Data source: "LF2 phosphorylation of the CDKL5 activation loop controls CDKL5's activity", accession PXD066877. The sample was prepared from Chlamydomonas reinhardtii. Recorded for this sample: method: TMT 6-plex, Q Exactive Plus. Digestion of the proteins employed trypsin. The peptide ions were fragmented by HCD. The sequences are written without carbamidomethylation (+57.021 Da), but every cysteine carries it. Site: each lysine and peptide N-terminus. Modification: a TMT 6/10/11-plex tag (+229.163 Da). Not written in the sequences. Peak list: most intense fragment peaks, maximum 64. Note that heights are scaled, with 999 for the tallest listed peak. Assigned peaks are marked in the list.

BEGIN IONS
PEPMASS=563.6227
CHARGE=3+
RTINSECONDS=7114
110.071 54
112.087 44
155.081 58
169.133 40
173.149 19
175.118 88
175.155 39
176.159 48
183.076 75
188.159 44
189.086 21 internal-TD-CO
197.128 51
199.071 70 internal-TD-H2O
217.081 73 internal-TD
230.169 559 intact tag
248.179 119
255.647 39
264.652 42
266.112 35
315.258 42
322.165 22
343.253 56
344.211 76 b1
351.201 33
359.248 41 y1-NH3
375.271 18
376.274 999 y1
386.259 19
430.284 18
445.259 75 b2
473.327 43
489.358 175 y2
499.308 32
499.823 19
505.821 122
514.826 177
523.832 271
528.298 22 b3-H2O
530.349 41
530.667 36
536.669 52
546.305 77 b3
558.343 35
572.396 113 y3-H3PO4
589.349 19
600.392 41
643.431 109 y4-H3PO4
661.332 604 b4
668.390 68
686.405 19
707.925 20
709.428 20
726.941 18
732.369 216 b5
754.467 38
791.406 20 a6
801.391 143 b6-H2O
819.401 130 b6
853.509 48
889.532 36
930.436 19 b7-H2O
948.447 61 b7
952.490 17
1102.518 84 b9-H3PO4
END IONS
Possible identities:
1. NTTDASEAT[+79.9663]IK (confidence 99%)
Modifications: phosphorylation on T9
Molecular formula: C62[13C]8H120N15[15N]2O28P
Precursor mass error: +1.6 ppm
Intensity explained: 63%
Precursor neutral mass: 1687.846 Da
Order not fixed by the main ion series: A8-T9